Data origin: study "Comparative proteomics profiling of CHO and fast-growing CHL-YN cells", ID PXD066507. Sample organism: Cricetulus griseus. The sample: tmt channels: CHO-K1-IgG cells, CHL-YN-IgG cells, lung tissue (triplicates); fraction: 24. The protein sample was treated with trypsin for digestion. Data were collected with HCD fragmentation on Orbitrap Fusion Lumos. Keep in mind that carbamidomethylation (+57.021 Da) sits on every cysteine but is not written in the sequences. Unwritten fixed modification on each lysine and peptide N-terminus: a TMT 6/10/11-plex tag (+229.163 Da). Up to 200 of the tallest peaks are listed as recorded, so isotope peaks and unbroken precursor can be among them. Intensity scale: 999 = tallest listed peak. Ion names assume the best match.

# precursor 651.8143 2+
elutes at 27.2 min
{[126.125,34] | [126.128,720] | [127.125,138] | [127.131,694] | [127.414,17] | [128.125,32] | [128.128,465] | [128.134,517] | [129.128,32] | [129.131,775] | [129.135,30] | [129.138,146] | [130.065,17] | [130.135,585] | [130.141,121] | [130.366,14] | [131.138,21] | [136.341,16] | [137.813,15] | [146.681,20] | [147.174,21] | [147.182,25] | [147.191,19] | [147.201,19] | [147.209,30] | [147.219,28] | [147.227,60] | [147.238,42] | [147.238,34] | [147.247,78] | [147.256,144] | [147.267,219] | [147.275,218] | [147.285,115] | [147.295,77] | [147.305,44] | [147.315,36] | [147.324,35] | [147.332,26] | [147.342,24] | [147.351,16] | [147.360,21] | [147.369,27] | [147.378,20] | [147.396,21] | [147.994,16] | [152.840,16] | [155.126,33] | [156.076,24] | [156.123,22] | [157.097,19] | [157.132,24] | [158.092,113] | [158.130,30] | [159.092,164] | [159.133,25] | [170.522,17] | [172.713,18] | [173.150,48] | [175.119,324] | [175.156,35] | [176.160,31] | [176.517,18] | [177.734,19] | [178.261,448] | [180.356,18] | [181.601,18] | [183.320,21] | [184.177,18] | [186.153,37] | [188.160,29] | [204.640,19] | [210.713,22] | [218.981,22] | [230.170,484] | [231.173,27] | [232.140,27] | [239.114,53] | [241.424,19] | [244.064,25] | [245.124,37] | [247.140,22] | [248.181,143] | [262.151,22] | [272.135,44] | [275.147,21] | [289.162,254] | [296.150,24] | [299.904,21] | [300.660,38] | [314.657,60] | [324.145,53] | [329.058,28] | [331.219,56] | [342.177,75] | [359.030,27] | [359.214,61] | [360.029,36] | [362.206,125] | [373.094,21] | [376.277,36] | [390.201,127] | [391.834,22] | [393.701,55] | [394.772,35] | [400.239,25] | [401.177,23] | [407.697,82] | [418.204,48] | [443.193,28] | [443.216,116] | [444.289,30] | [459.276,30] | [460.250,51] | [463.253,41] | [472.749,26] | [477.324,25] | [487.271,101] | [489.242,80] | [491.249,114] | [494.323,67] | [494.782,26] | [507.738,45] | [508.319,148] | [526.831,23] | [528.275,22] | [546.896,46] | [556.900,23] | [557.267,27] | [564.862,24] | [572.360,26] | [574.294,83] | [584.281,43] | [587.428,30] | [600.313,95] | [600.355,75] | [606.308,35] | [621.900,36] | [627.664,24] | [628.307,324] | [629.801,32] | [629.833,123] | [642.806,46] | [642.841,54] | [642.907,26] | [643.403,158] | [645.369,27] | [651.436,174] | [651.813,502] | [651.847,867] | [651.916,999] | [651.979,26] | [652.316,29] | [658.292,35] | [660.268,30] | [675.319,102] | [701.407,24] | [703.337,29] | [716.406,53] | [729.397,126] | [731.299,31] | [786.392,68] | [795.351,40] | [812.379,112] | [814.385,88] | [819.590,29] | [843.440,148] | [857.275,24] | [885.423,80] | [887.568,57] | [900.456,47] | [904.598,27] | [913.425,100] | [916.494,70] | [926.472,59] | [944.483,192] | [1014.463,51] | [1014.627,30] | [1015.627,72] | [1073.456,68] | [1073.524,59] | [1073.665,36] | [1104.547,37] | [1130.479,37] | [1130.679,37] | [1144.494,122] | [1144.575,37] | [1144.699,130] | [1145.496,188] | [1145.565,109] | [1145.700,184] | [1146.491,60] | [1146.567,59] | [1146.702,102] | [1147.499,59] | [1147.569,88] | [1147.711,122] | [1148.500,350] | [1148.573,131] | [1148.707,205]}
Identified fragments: y1+ +R at 175.119, y2+ +G at 232.140, y3+ +G at 289.162, y4+ +E at 418.204, y5+ +A at 489.242, y5++ at 245.124, y6+ +W at 675.319, y7+ +H at 812.379, y8+ +T at 913.425, b1+ +C at 390.201, b2+ +T at 491.249, b3+ +H at 628.307, b4+ +W at 814.385, b4++ at 407.697, b5+ +A at 885.423, b5++ at 443.216, b6+ +E at 1014.463, b6++ at 507.738, y1-NH3+ at 158.092, y3-NH3+ at 272.135, y4-NH3+ at 401.177, y6-NH3+ at 658.292, y7-NH3+ at 795.351, a1+ at 362.206, a2+ at 463.253, a3+ at 600.313, a4+ at 786.392, prec-H2O++ at 642.806, prec++ at 651.813, Imm-W at 159.092, tag ion at 230.170, reporter ion at 126.125, reporter ion at 126.128, reporter ion at 127.125, reporter ion at 127.131, reporter ion at 128.125, reporter ion at 128.128, reporter ion at 128.134, reporter ion at 129.128, reporter ion at 129.131, reporter ion at 129.135, reporter ion at 129.138, reporter ion at 130.135, reporter ion at 130.141, reporter ion at 131.138, tag ion M+1 at 231.173
Candidates:
- CTHWAEGGR [confident]
Molecular formula: C52[13C]4H84N17[15N]O16S
Theoretical neutral mass: 1301.6138 Da
Precursor error: +0.2 ppm
Backbone bonds with an ion: 8 of 8
Measured neutral mass: 1301.614 Da
Order not fixed by the main ion series: none